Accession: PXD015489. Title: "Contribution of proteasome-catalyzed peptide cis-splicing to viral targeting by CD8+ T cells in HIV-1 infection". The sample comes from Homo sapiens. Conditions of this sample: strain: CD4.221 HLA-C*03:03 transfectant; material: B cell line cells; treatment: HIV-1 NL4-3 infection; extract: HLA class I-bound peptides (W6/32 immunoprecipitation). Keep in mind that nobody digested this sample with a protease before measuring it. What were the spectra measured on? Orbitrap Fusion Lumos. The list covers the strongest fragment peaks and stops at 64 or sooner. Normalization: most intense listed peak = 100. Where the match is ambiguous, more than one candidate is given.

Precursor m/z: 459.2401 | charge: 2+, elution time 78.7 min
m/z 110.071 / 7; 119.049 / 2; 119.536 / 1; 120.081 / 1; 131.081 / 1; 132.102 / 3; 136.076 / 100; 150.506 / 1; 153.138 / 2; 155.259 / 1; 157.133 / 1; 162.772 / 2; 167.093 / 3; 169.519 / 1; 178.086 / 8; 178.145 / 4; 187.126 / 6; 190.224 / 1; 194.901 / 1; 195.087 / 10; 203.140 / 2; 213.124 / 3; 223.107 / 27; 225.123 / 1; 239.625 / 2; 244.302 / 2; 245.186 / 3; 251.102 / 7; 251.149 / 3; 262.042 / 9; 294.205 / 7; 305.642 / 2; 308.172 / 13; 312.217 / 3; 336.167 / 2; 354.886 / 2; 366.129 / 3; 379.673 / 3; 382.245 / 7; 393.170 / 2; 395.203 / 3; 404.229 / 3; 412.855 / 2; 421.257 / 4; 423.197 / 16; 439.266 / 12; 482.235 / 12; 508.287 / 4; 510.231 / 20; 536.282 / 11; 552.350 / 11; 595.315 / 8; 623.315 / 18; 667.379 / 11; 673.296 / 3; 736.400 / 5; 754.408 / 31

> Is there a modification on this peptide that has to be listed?
Negative.

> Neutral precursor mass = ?
916.466 Da, calculated as (m/z − 1.00728) × 2.

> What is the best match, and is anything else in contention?
YSDIGHLL
Est. probability: 99%

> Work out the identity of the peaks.
132.102 y1 +L
245.186 y2 +L
382.245 y3 +H
439.266 y4 +G
552.350 y5 +I
667.379 y6 +D
754.408 y7 +S
251.102 b2 +YS
366.129 b3 +D
673.296 b6 +IGH
421.257 y4-18
736.400 y7-18
223.107 a2
167.093 internal GH-28
195.087 internal GH
251.149 internal HL
308.172 internal IGH
423.197 internal DIGH
110.071 immonium H
136.076 immonium Y